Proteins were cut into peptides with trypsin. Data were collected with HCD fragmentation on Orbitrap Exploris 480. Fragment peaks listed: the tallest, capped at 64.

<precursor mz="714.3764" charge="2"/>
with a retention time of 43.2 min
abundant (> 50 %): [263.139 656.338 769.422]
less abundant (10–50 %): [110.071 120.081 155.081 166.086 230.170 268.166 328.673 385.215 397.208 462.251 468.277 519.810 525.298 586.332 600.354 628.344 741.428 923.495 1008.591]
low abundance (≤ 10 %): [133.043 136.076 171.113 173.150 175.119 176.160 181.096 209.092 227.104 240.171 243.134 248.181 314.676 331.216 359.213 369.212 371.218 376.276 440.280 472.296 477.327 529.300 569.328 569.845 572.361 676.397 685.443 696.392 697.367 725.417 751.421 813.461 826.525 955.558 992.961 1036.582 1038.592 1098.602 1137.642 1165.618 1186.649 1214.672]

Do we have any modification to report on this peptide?
Yes. Reportable: a TMT 6/10/11-plex tag on the N-terminus.

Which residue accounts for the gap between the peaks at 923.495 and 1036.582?
The separation is 113.087, consistent with leucine or isoleucine (L/I) at residue mass 113.084.

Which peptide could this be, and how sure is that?
(tmt)-THGMLPGLEPF
Estimated probability: 90%

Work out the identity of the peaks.
110.071 (imm(H)); 120.081 (imm(F)); 155.081 (internal-PG); 166.086 (y1); 171.113 (internal-GL); 209.092 (internal-EP-H2O); 227.104 (internal-EP); 230.170 (whole tag); 243.134 (internal-LE); 263.139 (y2); 268.166 (internal-LPG); 331.216 (b1); 385.215 (b5 2+); 397.208 (internal-PGLE); 440.280 (a2); 462.251 (b7 2+); 468.277 (b2); 525.298 (b3); 628.344 (a4); 656.338 (b4); 741.428 (a5); 769.422 (b5); 923.495 (b7); 1008.591 (a8); 1036.582 (b8); 1165.618 (b9)

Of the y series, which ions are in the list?
y1 and y2.

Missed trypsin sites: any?
Count: 0.

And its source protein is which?
Neuronal cell adhesion molecule (NRCAM, Q92823), residues 911 to 921.